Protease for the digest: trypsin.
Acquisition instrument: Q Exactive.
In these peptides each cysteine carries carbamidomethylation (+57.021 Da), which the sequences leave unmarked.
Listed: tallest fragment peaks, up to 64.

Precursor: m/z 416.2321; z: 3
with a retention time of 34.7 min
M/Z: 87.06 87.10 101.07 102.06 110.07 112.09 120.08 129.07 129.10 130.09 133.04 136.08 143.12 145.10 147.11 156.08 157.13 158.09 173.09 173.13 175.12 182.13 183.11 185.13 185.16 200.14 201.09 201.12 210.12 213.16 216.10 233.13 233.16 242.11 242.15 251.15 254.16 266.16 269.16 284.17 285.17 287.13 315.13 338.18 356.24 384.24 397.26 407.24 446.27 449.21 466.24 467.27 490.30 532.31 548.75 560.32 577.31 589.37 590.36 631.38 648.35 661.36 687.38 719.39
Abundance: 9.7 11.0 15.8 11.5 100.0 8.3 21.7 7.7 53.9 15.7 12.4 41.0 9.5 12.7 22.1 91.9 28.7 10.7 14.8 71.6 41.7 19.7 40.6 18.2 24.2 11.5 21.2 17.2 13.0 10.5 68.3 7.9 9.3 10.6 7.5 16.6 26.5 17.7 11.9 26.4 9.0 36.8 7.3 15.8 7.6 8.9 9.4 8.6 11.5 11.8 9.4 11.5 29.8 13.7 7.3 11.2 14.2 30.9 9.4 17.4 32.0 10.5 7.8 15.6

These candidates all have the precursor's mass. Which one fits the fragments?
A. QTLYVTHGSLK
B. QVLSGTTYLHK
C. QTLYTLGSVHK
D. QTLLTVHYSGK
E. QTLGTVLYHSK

Chosen: B (QVLSGTTYLHK).

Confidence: 99%
Peak identities:
147.11 → y1
284.17 → y2
397.26 → y3
560.32 → y4
661.36 → y5
129.10 → y1-H2O
130.09 → y1-NH3
266.16 → y2-H2O
210.12 → b2-H2O
101.07 → a1
200.14 → a2
110.07 → immonium H
136.08 → immonium Y